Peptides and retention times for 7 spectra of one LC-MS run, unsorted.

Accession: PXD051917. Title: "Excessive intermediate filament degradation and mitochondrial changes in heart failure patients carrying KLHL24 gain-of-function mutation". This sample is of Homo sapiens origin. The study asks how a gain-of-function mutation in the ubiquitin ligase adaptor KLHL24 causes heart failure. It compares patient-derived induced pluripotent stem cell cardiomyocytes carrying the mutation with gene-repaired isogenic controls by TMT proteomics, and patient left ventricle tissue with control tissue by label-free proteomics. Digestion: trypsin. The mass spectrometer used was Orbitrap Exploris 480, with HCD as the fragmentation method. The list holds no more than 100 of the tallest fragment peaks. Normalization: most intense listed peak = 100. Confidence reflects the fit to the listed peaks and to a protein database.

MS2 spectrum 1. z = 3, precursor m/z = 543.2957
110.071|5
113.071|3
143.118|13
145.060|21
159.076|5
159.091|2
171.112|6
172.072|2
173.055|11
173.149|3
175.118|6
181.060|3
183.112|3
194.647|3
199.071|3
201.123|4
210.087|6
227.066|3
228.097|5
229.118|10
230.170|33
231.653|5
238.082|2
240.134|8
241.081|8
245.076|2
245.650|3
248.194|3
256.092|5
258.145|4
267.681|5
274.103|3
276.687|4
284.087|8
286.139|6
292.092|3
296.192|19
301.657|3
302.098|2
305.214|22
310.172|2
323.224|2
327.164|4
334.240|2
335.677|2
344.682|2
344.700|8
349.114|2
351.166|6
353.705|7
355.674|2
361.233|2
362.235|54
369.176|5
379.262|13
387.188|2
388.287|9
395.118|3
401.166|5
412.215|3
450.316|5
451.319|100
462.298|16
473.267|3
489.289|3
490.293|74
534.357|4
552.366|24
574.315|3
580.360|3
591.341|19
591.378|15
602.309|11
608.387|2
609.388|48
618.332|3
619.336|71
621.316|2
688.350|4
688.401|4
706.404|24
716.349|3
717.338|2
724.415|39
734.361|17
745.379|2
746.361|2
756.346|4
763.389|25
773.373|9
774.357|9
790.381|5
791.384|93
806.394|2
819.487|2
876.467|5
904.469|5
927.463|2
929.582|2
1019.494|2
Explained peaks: 451.32 y1, 791.38 b5, 490.29 b2, 619.34 b3, 362.24 b1, 609.39 y3, 724.42 y4, 763.39 a5, 552.37 y2, 706.40 y4-18, 305.21 tag ion, 145.06 internal N[Deamidated]G-28, 296.19 y3-18(2+), 591.34 a3, 734.36 b4, 462.30 a2, 591.38 y3-18, 143.12 internal GL-28, 173.06 internal N[Deamidated]G, 602.31 b3-17, 229.12 internal LD, 773.37 b5-18, 774.36 b5-17, 284.09 internal EN[Deamidated]G-18, 353.71 y4-18(2+), 171.11 internal GL, 286.14 internal N[Deamidated]GL, 876.47 a6, 267.68 y2-18(2+), 401.17 internal N[Deamidated]GLD, 159.08 internal GT, 904.47 b6, 256.09 internal DGT-18, 534.36 y2-18, 276.69 y2(2+), 201.12 internal LD-28, 227.07 internal EN[Deamidated]-18, 274.10 internal DGT, 473.27 b2-17, 716.35 b4-18, 819.49 y5-18, 1019.49 b7, 334.24 a1, 302.10 internal EN[Deamidated]G, 245.08 internal EN[Deamidated], 717.34 b4-17, 387.19 internal LDGT
What it could be:
1. [TMTpro]-GQEN[Deamidated]GLDGTK[TMTpro], 0.99
Retention time: 62.3 min

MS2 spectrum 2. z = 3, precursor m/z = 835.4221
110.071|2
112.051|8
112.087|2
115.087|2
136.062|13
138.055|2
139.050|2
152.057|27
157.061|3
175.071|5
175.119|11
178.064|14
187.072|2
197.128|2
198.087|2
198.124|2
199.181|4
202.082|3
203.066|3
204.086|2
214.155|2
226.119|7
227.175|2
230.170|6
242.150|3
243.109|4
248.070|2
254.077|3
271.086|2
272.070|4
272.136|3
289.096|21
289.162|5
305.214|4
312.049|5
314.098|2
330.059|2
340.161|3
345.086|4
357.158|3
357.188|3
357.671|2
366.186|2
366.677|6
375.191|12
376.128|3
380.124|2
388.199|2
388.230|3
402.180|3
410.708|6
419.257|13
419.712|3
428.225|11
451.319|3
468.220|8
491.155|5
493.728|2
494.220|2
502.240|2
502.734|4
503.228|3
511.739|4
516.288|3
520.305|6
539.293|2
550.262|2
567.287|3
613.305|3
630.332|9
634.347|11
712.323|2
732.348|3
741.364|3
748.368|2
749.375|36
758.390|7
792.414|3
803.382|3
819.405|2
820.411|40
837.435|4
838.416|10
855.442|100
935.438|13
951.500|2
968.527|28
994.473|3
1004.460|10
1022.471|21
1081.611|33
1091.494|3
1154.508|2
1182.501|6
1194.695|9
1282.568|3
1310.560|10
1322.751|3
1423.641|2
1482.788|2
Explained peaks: 855.44 y7, 820.41 b5, 749.38 b4, 1081.61 y9, 968.53 y8, 1022.47 b7, 289.10 internal C[Carbamidomethyl]Q, 935.44 b6, 419.26 b1, 634.35 b3, 428.23 y7(2+), 175.12 y1, 838.42 y7-17, 1310.56 b9, 1004.46 b7-18, 630.33 y5, 1194.70 y10, 468.22 internal PQNQ, 758.39 y6, 226.12 internal PQ, 1182.50 b8, 520.31 b2, 175.07 internal N[Deamidated]S-28, 491.16 internal N[Deamidated]SC[Carbamidomethyl]Q, 289.16 y2, 199.18 internal II-28, 243.11 internal QN, 305.21 tag ion, 567.29 internal PQNQV, 419.71 y7-17(2+), 340.16 internal PQN, 402.18 internal C[Carbamidomethyl]QI, 732.35 b4-17, 388.23 y3, 203.07 internal N[Deamidated]S, 272.14 y2-17, 1322.75 y11, 242.15 internal QI, 994.47 a7, 1282.57 a9, 376.13 internal SC[Carbamidomethyl]Q, 803.38 b5-17, 613.31 y5-17, 792.41 a5, 516.29 y4, 741.36 y6-17, 214.16 internal QI-28, 951.50 y8-17, 198.12 internal PQ-28, 248.07 internal SC[Carbamidomethyl], 112.09 imm. R-17, 227.18 internal II, 1423.64 b10, 1482.79 y12, 1154.51 a8, 187.07 internal DA
What it could be:
1. [TMTpro]-NTNDAN[Deamidated]SC[Carbamidomethyl]QIIIPQNQVNR, 0.99
Retention time: 78.0 min

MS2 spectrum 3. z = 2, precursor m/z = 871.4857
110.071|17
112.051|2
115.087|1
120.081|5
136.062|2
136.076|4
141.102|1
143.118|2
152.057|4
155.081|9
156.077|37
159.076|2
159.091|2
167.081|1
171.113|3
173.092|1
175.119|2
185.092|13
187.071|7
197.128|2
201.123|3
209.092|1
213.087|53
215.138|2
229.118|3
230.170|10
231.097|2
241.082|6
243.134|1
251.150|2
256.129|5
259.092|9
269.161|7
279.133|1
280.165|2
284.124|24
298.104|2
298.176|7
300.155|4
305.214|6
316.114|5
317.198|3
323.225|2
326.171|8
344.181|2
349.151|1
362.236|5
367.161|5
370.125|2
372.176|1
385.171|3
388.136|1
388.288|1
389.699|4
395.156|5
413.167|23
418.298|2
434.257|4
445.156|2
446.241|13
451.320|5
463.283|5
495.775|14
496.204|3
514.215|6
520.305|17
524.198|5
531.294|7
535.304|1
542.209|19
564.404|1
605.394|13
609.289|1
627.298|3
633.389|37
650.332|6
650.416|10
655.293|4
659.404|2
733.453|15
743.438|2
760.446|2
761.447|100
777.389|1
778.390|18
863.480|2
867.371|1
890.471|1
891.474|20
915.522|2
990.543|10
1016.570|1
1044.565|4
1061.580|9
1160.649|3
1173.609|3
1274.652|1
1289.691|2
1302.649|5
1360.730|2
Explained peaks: 156.08 y1, 891.47 b5, 778.39 b4, 110.07 imm. H, 990.54 b6, 1061.58 b7, 269.16 y2, 650.33 b3, 305.21 tag ion, 434.26 b1, 1160.65 b8, 1289.69 b9, 1360.73 b10, 863.48 a5, 251.15 y2-18, 535.30 b2
What it could be:
1. [TMTpro]-ETDQLVAVEALIH, 0.99
Retention time: 118.6 min

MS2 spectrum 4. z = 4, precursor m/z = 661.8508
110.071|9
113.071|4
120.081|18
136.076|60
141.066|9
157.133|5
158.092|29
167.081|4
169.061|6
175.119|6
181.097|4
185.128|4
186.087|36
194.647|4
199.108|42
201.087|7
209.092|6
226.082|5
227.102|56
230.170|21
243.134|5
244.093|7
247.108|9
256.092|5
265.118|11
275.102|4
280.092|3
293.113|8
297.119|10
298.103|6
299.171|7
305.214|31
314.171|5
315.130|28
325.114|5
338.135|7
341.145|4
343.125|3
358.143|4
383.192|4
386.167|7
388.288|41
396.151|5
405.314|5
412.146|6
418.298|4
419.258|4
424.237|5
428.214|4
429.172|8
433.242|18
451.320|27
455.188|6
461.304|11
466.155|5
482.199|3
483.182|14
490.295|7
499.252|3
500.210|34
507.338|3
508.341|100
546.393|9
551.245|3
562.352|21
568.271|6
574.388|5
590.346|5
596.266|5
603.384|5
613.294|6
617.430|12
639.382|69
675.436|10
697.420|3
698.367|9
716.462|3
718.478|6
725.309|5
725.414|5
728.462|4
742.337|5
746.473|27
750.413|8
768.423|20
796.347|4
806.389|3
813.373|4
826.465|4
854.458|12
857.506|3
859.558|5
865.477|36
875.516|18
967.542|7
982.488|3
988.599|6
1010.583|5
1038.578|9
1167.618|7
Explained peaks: 508.34 y2, 639.38 y3, 136.08 imm. Y, 227.10 internal EP, 199.11 internal EP-28, 186.09 b2, 865.48 y5, 500.21 b5, 305.21 tag ion, 158.09 a2, 315.13 b3, 451.32 y1, 746.47 internal EALK[TMTpro], 562.35 internal K[TMTpro]E, 768.42 y4, 433.24 y5(2+), 483.18 b5-17, 617.43 internal ALK[TMTpro], 854.46 internal K[TMTpro]EYE, 265.12 internal EY-28, 297.12 b3-18, 675.44 internal LK[TMTpro]E, 546.39 internal LK[TMTpro], 293.11 internal EY, 429.17 b4, 750.41 y4-18, 201.09 internal AE, 244.09 internal EN, 299.17 internal NAI, 386.17 internal AENA, 169.06 b2-17, 209.09 internal EP-18, 613.29 b6, 298.10 b3-17, 412.15 b4-17, 157.13 internal AI-28, 424.24 y5-18(2+), 725.41 internal K[TMTpro]EY, 596.27 b6-17, 742.34 b7, 226.08 internal EN-18, 243.13 internal IE, 725.31 b7-17, 314.17 internal AIE, 813.37 b8, 275.10 internal EY-18, 358.14 internal PEM, 796.35 b8-17, 428.21 internal ENAI, 185.13 internal AI, 482.20 b5-18
What it could be:
1. NAENAIEALK[TMTpro]EYEPEMGK[TMTpro], 0.99
Retention time: 107.9 min

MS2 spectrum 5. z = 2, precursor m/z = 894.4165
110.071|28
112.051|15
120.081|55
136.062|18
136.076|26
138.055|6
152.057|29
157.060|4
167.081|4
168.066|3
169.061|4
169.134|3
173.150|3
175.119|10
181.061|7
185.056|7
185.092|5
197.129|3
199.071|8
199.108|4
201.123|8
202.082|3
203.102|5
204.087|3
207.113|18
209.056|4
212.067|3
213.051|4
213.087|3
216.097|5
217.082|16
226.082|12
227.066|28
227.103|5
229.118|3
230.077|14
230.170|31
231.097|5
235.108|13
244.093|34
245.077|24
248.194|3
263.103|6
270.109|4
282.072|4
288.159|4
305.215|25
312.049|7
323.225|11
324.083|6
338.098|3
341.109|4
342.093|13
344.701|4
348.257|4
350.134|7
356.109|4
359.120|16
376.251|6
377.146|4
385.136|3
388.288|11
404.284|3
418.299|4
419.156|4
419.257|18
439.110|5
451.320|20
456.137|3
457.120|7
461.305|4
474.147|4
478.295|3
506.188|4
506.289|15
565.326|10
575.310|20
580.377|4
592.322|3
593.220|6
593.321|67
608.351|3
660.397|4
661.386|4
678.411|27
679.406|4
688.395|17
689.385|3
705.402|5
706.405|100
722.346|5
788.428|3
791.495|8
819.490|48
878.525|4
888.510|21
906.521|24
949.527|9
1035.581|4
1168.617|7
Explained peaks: 706.41 b4, 593.32 b3, 120.08 imm. F, 819.49 b5, 244.09 y2-18, 678.41 a4, 305.22 tag ion, 245.08 y2-17, 906.52 b6, 888.51 b6-18, 575.31 b3-18, 419.26 b1, 207.11 internal SF-28, 688.40 b4-18, 359.12 y3-18, 506.29 b2, 230.08 internal DN, 235.11 internal SF, 565.33 a3, 201.12 internal SL, 791.50 a5, 1168.62 b8, 350.13 internal SFD, 263.10 internal FD, 878.53 a6, 1035.58 b7-18, 474.15 internal DNED, 377.15 internal FDN, 506.19 internal FDNE, 478.30 a2, 202.08 internal DN-28, 689.39 b4-17
What it could be:
1. [TMTpro]-NSSLLSFDNEDEN, 0.99
Retention time: 96.2 min

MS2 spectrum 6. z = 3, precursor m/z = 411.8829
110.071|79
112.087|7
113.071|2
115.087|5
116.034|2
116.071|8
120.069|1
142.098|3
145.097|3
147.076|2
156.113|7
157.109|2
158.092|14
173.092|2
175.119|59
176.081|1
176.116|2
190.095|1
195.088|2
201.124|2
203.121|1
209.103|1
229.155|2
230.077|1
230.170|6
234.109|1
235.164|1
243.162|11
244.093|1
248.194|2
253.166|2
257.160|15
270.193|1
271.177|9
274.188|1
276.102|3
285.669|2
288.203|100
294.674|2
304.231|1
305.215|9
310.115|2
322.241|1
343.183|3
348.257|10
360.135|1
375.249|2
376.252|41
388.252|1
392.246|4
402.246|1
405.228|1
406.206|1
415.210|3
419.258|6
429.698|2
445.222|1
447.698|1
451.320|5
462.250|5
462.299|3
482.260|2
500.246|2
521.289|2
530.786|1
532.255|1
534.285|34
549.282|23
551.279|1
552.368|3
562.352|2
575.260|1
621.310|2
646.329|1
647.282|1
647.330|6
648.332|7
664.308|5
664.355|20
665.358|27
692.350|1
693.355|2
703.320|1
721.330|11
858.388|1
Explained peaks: 110.07 imm. H, 175.12 y1, 376.25 b1, 549.28 y5, 257.16 b2(2+), 158.09 y1-17, 721.33 y7, 348.26 a1, 305.22 tag ion, 112.09 imm. R-17, 462.25 y4, 664.31 y6, 415.21 b6(2+), 276.10 internal SGM, 343.18 b4(2+), 285.67 b3(2+), 429.70 y8(2+), 157.11 y1-18, 195.09 internal HG, 310.12 internal HGN[Deamidated], 647.28 y6-17, 274.19 y2, 445.22 y4-17, 532.26 y5-17, 858.39 y8, 405.23 y3, 406.21 prec-17(3+), 703.32 y7-18
What it could be:
1. [TMTpro]-AHGN[Deamidated]SGMVR, 0.99
Retention time: 40.3 min

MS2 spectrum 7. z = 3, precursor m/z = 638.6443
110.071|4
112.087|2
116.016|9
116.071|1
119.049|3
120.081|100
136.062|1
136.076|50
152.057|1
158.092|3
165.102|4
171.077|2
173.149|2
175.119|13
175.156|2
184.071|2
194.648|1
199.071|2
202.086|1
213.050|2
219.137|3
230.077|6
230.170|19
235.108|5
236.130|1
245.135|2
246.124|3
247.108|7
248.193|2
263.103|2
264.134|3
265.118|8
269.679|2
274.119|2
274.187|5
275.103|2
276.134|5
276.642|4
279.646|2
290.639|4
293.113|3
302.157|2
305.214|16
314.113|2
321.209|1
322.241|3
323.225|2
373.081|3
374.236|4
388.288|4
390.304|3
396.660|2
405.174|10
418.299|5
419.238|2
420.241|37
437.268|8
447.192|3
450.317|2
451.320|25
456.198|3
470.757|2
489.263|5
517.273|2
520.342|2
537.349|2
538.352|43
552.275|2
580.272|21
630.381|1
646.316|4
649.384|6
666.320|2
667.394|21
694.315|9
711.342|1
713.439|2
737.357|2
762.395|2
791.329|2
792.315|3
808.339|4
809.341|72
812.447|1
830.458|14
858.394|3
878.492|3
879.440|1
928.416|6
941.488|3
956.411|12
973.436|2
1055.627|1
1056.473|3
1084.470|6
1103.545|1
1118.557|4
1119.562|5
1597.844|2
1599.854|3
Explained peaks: 120.08 imm. F, 809.34 b4, 136.08 imm. Y, 538.35 y2, 420.24 b1, 451.32 y1, 580.27 b2, 667.39 y3, 305.21 tag ion, 830.46 y4, 956.41 b5, 694.32 b3, 265.12 internal YE-28, 230.08 internal ND, 649.38 y3-18, 1084.47 b6, 928.42 a5, 235.11 internal DF-28, 276.13 internal FQ, 293.11 internal YE, 792.32 b4-17, 1056.47 a6, 941.49 y5-17, 520.34 y2-18, 666.32 a3, 470.76 y5-18(2+), 552.28 a2, 269.68 y2(2+), 791.33 b4-18, 263.10 internal DF, 275.10 internal YE-18, 812.45 y4-18
What it could be:
1. [TMTpro]-N[Deamidated]C[Carbamidomethyl]NDFQYESK[TMTpro], 0.99
Retention time: 74.4 min